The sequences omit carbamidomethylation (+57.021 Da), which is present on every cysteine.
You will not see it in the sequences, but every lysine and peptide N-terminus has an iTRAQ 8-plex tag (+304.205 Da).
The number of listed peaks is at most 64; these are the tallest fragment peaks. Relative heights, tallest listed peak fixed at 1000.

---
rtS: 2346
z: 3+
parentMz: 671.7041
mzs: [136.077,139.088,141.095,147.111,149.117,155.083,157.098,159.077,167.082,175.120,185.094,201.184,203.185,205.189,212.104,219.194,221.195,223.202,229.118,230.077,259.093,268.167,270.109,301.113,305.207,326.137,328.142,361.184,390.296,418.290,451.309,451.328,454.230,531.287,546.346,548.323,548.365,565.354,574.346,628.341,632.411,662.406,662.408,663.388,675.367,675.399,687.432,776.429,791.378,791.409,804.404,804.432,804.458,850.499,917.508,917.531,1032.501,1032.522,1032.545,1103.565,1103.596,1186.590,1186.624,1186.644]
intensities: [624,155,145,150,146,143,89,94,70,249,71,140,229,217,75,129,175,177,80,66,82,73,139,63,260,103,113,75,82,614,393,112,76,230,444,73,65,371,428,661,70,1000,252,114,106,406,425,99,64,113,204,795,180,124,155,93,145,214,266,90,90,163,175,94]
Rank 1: LQEEIDATFPNK, probability 0.99
Mods: only the fixed ones; Chemical formula: C76[13C]14H145N21[15N]2O28; Precursor mass error: -6.7 ppm; Share of listed intensity explained: 33%; Bond coverage: 10 of 11
Fragment annotation: 804.432: b4, 418.290: b1, 546.346: b2, 675.399: b3, 451.309: y1, 565.354: y2, 1032.545: b6, 305.207: cleaved tag, 662.408: y3, 1186.624: b8-H2O, 917.531: b5, 1103.596: b7, 390.296: a1, 548.323: y2-NH3

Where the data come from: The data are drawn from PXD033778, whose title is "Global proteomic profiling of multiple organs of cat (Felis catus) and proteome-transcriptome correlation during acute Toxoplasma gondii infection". The sample comes from Felis catus. The sample: time: 7 days post-infection. Proteins were subjected to digestion with trypsin. Instrument for these spectra: TripleTOF 5600.